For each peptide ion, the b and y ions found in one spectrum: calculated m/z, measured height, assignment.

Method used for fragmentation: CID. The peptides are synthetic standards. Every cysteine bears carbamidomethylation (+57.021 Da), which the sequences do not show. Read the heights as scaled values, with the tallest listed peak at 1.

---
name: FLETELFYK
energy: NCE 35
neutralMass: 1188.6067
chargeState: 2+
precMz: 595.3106
ions:
- [261.160, 0.31, "b2"]
- [310.176, 0.07, "y2"]
- [390.202, 0.10, "b3"]
- [457.245, 0.10, "y3"]
- [491.250, 0.03, "b4"]
- [521.776, 0.02, "y8(2+)"]
- [570.329, 0.09, "y4"]
- [620.293, 0.02, "b5"]
- [699.371, 0.07, "y5"]
- [733.377, 0.05, "b6"]
- [800.419, 0.30, "y6"]
- [880.445, 0.04, "b7"]
- [929.461, 1.00, "y7"]
- [1042.546, 0.04, "y8"]
- [1043.508, 0.05, "b8"]

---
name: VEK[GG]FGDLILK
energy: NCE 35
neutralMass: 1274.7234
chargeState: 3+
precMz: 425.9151
ions:
- [147.113, 0.06, "y1"]
- [229.118, 0.33, "b2"]
- [236.132, 0.08, "b3(2+)"]
- [243.686, 0.05, "y4(2+)"]
- [260.197, 0.16, "y2"]
- [301.200, 0.04, "y5(2+)"]
- [309.666, 0.22, "b4(2+)"]
- [329.710, 0.12, "y6(2+)"]
- [338.177, 0.08, "b5(2+)"]
- [373.281, 0.34, "y3"]
- [395.690, 0.15, "b6(2+)"]
- [403.245, 0.10, "y7(2+)"]
- [452.232, 0.16, "b7(2+)"]
- [471.256, 0.06, "b3"]
- [486.365, 0.23, "y4"]
- [508.774, 0.09, "b8(2+)"]
- [524.313, 1.00, "y8(2+)"]
- [565.316, 0.05, "b9(2+)"]
- [588.835, 0.18, "y9(2+)"]
- [601.392, 0.16, "y5"]
- [618.325, 0.07, "b4"]
- [658.413, 0.40, "y6"]
- [675.346, 0.05, "b5"]
- [790.373, 0.04, "b6"]
- [805.482, 0.07, "y7"]
- [903.457, 0.04, "b7"]
- [1016.541, 0.02, "b8"]

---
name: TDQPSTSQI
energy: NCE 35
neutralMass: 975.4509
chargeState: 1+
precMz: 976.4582
ions:
- [345.140, 0.02, "b3"]
- [448.240, 0.05, "y4"]
- [529.225, 0.03, "b5"]
- [535.272, 0.02, "y5"]
- [630.273, 0.09, "b6"]
- [632.325, 1.00, "y6"]
- [717.305, 0.13, "b7"]
- [760.384, 0.16, "y7"]
- [845.364, 0.35, "b8"]

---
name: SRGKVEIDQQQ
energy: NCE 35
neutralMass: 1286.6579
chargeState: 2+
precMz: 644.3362
ions:
- [244.140, 0.11, "b2"]
- [275.135, 0.08, "y2"]
- [385.730, 0.13, "b7(2+)"]
- [403.194, 0.08, "y3"]
- [429.257, 0.14, "b4"]
- [443.243, 0.11, "b8(2+)"]
- [494.259, 0.01, "y8(2+)"]
- [507.272, 0.11, "b9(2+)"]
- [518.221, 0.13, "y4"]
- [528.325, 0.29, "b5"]
- [571.302, 0.71, "b10(2+)"]
- [600.820, 0.44, "y10(2+)"]
- [631.305, 0.09, "y5"]
- [657.368, 0.27, "b6"]
- [760.347, 0.16, "y6"]
- [770.452, 0.62, "b7"]
- [859.416, 0.08, "y7"]
- [885.479, 1.00, "b8"]
- [1013.537, 0.32, "b9"]
- [1044.532, 0.09, "y9"]
- [1141.596, 0.13, "b10"]

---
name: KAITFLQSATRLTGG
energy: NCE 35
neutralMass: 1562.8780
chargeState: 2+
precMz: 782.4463
ions:
- [313.223, 0.07, "b3"]
- [414.271, 0.04, "b4"]
- [502.280, 0.02, "y10(2+)"]
- [503.294, 0.09, "y5"]
- [561.340, 0.13, "b5"]
- [604.341, 0.14, "y6"]
- [609.354, 0.32, "b11(2+)"]
- [626.338, 0.02, "y12(2+)"]
- [665.896, 0.50, "b12(2+)"]
- [674.424, 0.19, "b6"]
- [675.378, 0.21, "y7"]
- [682.880, 0.02, "y13(2+)"]
- [716.420, 1.00, "b13(2+)"]
- [718.399, 0.19, "y14(2+)"]
- [744.930, 0.15, "b14(2+)"]
- [762.410, 0.40, "y8"]
- [802.482, 0.11, "b7"]
- [889.514, 0.08, "b8"]
- [890.469, 0.39, "y9"]
- [960.551, 0.08, "b9"]
- [1003.553, 0.36, "y10"]
- [1061.599, 0.06, "b10"]
- [1150.621, 0.20, "y11"]
- [1217.700, 0.05, "b11"]
- [1251.669, 0.26, "y12"]
- [1330.784, 0.04, "b12"]
- [1364.753, 0.09, "y13"]
- [1435.790, 0.12, "y14"]

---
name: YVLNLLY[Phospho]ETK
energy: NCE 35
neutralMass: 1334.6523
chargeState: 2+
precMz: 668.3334
ions:
- [248.160, 0.06, "y2"]
- [263.139, 0.33, "b2"]
- [376.223, 0.11, "b3"]
- [377.203, 0.07, "y3"]
- [490.266, 0.15, "b4"]
- [537.268, 0.34, "y8(2+)"]
- [586.802, 0.06, "y9(2+)"]
- [603.350, 0.28, "b5"]
- [620.233, 0.59, "y4"]
- [716.434, 0.14, "b6"]
- [733.317, 0.82, "y5"]
- [846.401, 0.37, "y6"]
- [959.464, 0.09, "b7"]
- [960.444, 0.64, "y7"]
- [1073.528, 1.00, "y8"]
- [1088.506, 0.09, "b8"]
- [1172.596, 0.06, "y9"]
- [1189.554, 0.13, "b9"]

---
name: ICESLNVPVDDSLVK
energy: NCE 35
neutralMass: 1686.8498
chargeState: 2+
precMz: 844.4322
ions:
- [274.122, 0.02, "b2"]
- [403.165, 0.03, "b3"]
- [446.297, 0.02, "y4"]
- [490.197, 0.03, "b4"]
- [561.324, 0.02, "y5"]
- [603.281, 0.04, "b5"]
- [676.351, 0.04, "y6"]
- [707.875, 0.03, "y13(2+)"]
- [717.324, 0.05, "b6"]
- [787.890, 0.05, "y14(2+)"]
- [816.392, 0.37, "b7"]
- [872.472, 1.00, "y8"]
- [971.541, 0.14, "y9"]
- [1012.513, 0.02, "b9"]
- [1085.584, 0.21, "y10"]
- [1198.668, 0.05, "y11"]
- [1285.700, 0.06, "y12"]
- [1414.742, 0.07, "y13"]
- [1442.683, 0.01, "b13"]
- [1541.752, 0.03, "b14"]

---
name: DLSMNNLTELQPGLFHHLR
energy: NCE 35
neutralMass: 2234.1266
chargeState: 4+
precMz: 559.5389
ions:
- [229.118, 0.14, "b2"]
- [288.203, 0.01, "y2"]
- [316.150, 0.03, "b3"]
- [326.187, 0.03, "y8(3+)"]
- [406.568, 0.04, "y10(3+)"]
- [440.251, 0.01, "y7(2+)"]
- [447.191, 0.02, "b4"]
- [449.582, 0.07, "y11(3+)"]
- [483.265, 0.15, "y12(3+)"]
- [488.777, 0.42, "y8(2+)"]
- [520.960, 0.04, "y13(3+)"]
- [552.807, 0.10, "y9(2+)"]
- [596.988, 0.06, "y15(3+)"]
- [609.349, 0.24, "y10(2+)"]
- [640.668, 0.09, "y16(3+)"]
- [669.679, 0.98, "y17(3+)"]
- [673.870, 0.41, "y11(2+)"]
- [675.277, 0.28, "b6"]
- [687.679, 0.01, "b18(3+)"]
- [709.389, 0.03, "y5"]
- [724.394, 1.00, "y12(2+)"]
- [780.936, 0.02, "y13(2+)"]
- [788.361, 0.07, "b7"]
- [889.408, 0.03, "b8"]
- [894.979, 0.01, "y15(2+)"]
- [1018.451, 0.07, "b9"]